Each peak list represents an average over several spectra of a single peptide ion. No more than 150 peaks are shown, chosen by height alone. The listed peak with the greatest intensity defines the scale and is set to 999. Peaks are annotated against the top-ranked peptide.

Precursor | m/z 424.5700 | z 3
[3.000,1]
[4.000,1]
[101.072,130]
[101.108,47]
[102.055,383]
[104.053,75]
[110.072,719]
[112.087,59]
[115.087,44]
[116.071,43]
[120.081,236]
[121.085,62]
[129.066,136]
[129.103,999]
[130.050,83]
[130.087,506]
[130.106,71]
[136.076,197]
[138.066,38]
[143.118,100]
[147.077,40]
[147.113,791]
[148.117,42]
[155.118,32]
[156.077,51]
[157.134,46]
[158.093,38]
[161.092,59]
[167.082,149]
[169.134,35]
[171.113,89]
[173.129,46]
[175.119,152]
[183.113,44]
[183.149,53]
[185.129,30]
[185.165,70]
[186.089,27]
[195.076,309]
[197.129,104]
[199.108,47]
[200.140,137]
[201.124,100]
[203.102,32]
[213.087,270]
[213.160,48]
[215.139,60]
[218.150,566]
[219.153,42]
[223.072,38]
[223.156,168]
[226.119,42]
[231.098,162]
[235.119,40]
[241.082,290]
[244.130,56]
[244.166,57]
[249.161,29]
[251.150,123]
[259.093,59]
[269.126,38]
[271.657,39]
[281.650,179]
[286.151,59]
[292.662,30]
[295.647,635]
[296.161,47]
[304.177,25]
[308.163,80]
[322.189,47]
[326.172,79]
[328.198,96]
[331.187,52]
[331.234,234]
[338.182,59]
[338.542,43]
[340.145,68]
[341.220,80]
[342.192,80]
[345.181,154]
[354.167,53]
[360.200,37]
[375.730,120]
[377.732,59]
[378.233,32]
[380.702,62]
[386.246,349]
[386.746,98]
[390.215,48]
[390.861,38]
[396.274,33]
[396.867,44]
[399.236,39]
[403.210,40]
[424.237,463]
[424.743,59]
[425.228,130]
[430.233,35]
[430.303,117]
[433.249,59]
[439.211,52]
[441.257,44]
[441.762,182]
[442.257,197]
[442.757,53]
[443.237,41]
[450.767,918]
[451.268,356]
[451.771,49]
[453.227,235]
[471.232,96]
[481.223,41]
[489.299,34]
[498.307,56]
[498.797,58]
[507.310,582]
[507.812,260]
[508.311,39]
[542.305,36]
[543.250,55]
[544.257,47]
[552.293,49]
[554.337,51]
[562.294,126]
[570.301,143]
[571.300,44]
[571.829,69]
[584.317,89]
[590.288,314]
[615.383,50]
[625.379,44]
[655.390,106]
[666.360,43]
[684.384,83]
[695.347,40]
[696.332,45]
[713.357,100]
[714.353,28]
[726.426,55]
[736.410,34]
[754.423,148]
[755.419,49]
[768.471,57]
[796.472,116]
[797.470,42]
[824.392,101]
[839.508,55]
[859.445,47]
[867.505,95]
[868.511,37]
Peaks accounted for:
147.11  y1 +K
218.15  y2 +A
331.23  y3 +L
430.30  y4 +V
615.38  y6 +GQ
386.25  y7++ +R
450.77  y8++ +E
507.31  y9++ +I
338.54  y9+++
571.83  y10++ +E
259.09  b2 +EE
129.10  y1-H2O
130.09  y1-NH3
200.14  y2-H2O
201.12  y2-NH3
377.73  y7-NH3++
441.76  y8-H2O++
442.26  y8-NH3++
498.31  y9-H2O++
498.80  y9-NH3++
241.08  b2-H2O
354.17  b3-H2O
696.33  b6-H2O
824.39  b7-H2O
102.06  a1
231.10  a2
341.22  internal-QVL
342.19  internal-RGQ
399.24  internal-IER
441.26  internal-RGQV
471.23  internal-ERGQ
101.07  Q immonium
101.11  K immonium
112.09  R-NH3 immonium
130.11  y1-H2O 13C
148.12  y1 13C
219.15  y2 13C
378.23  y7-NH3++ 13C
386.75  y7++ 13C
442.76  y8-NH3++ 13C
451.27  y8++ 13C
451.77  y8++ 13C2
507.81  y9++ 13C
508.31  y9++ 13C2
Peptide call: EEIERGQVLAK - 99%
Molecular formula: C54H94N16O19
Calculated monoisotopic mass: 1270.6881 Da
Intensity explained: 48%
Bonds covered: 9 of 10

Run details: Organism(s): Escherichia coli. Fragmentation was done with HCD.